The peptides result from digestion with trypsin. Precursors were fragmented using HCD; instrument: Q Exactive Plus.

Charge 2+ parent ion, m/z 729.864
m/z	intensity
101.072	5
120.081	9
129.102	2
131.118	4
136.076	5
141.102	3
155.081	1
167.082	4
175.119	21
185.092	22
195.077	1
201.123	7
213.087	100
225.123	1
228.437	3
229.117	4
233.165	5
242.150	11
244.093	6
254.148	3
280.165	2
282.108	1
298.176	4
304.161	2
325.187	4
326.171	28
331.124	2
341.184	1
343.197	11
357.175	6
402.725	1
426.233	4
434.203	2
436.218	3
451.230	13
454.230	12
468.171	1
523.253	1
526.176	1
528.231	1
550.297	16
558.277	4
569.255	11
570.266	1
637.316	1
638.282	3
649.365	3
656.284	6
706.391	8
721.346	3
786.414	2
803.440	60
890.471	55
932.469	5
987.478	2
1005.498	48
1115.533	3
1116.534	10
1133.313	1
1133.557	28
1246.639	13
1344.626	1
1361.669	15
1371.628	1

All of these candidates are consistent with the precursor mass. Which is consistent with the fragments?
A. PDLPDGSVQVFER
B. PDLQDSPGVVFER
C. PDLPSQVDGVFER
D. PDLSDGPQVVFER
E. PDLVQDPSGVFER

Choose B, PDLQDSPGVVFER. b and y ions matched to peaks: 9 for A, 17 for B, 9 for C, 11 for D and 9 for E.

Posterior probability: 99%
Peaks accounted for:
175.119 → y1
304.161 → y2
451.230 → y3
550.297 → y4
649.365 → y5
706.391 → y6
803.440 → y7
890.471 → y8
1005.498 → y9
1133.557 → y10
1246.639 → y11
1361.669 → y12
213.087 → b2
326.171 → b3
454.230 → b4
569.255 → b5
656.284 → b6
434.203 → y3-NH3
786.414 → y7-NH3
1116.534 → y10-NH3
558.277 → y10-H2O²⁺
195.077 → b2-H2O
436.218 → b4-H2O
638.282 → b6-H2O
185.092 → a2
298.176 → a3
426.233 → a4
721.346 → parent-NH3²⁺
155.081 → PG internal
201.123 → DL-CO internal
229.117 → DL internal
242.150 → LQ internal
244.093 → QD internal
254.148 → PGV internal
331.124 → QDS internal
341.184 → SPGV internal
357.175 → DLQ internal
101.072 → imm. Q
120.081 → imm. F